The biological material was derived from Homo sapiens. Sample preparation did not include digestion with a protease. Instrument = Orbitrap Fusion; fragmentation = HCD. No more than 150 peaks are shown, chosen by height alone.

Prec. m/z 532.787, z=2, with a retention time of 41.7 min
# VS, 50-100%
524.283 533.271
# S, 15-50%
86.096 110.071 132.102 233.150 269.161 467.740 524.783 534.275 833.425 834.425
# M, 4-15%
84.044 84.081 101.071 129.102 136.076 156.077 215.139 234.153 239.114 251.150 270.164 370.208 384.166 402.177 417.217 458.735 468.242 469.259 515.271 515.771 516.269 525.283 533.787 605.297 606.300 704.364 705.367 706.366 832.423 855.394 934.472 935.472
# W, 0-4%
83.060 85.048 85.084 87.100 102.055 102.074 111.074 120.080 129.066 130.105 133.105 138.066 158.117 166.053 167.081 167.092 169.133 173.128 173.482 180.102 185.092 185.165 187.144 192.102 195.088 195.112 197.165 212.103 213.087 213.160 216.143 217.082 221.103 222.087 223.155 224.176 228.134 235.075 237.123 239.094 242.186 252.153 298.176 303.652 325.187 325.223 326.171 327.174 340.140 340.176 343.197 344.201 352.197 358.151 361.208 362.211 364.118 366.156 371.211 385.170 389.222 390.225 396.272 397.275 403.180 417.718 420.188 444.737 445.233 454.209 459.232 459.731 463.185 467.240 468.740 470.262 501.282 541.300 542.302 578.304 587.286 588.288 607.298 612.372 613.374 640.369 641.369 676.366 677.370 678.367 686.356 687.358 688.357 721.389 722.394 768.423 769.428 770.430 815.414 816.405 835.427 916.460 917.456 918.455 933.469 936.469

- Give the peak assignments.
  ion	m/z
y1	132.102
y2	233.150
y3	361.208
b2	242.186
b3	389.222
b5	605.297
b6	704.364
b7	832.423
b8	933.469
b8^2	467.240
y2-H2O	215.139
y3-H2O	343.197
b2-H2O	224.176
b3-CH4SO	325.223
b5-CH4SO	541.300
b5-H2O	587.286
b6-CH4SO	640.369
b6-H2O	686.356
b7-CH4SO	768.423
a6	676.366
int M(+15.99)SE	364.118
int M(+15.99)SEV	463.185
imm E-H2O	84.044
imm K-NH3	84.081
imm L/I	86.096
imm Q	101.071
imm E	102.055
imm E-H2O isotope	85.048
imm K-NH3 isotope	85.084
imm L/I isotope	87.100
imm Q isotope	102.074
y1 isotope	133.105
y2-H2O isotope	216.143
y2 isotope	234.153

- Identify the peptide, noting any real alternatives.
  - KLM(+15.99)SEVQTL [almost certain]

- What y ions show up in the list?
  y1, y2 and y3.

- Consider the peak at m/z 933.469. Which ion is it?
  Identity of m/z 933.469: b8 - the first 8 residues (KLMSEVQT), charge 1+.

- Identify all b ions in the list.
  b2, b3, b5, b6, b7 and b8.